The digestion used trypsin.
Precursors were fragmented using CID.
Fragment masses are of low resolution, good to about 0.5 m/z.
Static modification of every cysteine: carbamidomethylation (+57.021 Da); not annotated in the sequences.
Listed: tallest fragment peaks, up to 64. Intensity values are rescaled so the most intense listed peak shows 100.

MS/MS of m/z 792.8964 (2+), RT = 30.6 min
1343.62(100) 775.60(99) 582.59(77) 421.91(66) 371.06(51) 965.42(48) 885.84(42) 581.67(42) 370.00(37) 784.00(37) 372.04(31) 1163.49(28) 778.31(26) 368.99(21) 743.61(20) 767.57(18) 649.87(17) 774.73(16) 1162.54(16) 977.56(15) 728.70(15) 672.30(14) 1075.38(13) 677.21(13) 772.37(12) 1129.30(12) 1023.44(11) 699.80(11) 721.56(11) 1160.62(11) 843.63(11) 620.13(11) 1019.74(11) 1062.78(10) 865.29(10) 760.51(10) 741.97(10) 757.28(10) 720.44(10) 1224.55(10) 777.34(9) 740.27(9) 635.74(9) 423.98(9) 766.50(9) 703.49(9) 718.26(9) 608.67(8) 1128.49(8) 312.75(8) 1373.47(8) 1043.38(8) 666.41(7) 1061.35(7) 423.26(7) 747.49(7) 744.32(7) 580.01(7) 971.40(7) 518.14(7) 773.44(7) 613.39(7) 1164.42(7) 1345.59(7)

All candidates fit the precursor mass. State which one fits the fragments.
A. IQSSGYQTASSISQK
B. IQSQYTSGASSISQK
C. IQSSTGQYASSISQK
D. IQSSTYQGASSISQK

It is B, IQSQYTSGASSISQK.

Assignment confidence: 99%
Assigned peaks: 1343.62 y13, 965.42 y10, 784.00 p-18(2+), 672.30 y13(2+), 1023.44 b10, 721.56 b6, 865.29 b8, 720.44 y7, 777.34 y8, 703.49 b6-18 or y7-17, 1128.49 y11